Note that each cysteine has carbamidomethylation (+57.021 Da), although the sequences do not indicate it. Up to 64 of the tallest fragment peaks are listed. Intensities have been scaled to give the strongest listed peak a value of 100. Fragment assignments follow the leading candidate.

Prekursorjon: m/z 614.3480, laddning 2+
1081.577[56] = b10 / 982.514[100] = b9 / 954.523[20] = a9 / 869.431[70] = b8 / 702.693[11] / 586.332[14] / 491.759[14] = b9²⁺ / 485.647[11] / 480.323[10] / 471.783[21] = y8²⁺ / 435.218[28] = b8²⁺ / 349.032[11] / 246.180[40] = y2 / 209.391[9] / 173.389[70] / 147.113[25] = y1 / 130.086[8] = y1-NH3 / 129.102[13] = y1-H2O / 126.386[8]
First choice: LGDRPACVIVK - 90%
Precursor mass error: +0.7 ppm
Share of listed intensity explained: 73%
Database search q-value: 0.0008
Taxon: Ferrimicrobium acidiphilum
Order not shown by the fragments: L1-D3, R4-V8

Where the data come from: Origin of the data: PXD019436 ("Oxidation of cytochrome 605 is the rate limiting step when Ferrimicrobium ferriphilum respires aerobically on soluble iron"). This one is from Ferrimicrobium acidiphilum DSM 19497. Proteins were digested with trypsin. Note that the data were acquired on Orbitrap Fusion with HCD fragmentation.